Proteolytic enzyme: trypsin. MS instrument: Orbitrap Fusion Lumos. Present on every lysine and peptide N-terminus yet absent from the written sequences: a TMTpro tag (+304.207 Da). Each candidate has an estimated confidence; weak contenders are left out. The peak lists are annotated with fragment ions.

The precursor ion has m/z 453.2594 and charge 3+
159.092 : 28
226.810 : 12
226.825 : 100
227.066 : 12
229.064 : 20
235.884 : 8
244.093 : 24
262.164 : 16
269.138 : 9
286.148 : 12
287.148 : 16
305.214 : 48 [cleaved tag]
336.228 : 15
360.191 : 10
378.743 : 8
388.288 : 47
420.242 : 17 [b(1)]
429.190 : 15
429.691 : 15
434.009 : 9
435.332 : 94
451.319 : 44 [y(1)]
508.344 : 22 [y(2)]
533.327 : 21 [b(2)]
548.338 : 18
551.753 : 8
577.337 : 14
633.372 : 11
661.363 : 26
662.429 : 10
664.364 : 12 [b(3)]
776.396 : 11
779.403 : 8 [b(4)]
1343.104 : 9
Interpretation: DIMDAGK
Chance of being right: 99%
Mods: only the fixed ones | Elemental formula: C46[13C]14H102N10[15N]4O18S | Theoretical neutral mass: 1356.7568 Da | Bond coverage: 6 of 6 | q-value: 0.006 | Observed mass: 1356.756 Da